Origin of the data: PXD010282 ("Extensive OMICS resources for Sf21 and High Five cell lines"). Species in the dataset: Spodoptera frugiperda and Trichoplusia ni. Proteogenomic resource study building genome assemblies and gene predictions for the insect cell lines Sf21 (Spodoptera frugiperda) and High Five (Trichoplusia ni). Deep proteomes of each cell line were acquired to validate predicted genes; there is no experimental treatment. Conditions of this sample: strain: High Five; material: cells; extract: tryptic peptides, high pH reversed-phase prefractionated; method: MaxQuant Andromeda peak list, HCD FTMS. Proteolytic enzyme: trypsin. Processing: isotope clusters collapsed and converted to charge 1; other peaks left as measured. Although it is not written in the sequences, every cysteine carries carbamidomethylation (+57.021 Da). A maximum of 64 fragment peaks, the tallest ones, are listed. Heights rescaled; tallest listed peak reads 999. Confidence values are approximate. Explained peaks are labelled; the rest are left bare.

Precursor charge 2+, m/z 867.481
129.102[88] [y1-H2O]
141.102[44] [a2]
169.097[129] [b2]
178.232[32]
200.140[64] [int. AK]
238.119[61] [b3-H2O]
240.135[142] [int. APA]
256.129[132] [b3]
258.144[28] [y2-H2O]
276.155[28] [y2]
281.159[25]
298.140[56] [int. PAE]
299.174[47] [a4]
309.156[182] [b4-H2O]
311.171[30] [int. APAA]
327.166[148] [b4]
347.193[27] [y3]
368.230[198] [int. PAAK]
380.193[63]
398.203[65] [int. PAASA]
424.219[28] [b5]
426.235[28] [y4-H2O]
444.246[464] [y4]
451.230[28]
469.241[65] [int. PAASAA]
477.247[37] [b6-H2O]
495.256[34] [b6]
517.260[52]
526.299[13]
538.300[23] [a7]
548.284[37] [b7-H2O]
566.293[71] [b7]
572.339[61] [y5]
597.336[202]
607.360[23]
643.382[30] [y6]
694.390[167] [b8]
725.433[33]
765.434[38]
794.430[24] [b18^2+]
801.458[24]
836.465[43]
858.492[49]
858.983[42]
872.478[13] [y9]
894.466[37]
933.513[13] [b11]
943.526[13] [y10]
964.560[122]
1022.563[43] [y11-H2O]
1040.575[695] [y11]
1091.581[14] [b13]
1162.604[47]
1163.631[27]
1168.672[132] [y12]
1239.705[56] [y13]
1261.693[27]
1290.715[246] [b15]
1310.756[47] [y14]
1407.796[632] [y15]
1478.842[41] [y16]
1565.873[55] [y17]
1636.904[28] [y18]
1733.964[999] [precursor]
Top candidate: PASAPAAKPAASAAKPAEK, probability 0.99
Formula: C76H128N22O24 | Calculated monoisotopic mass: 1732.9472 Da | Cleavages seen: 17 of 18 | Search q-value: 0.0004 | Source protein: 60S ribosomal protein L23a (LOC113507000, A0A7E5WZK0) | Measured neutral mass: 1732.947 Da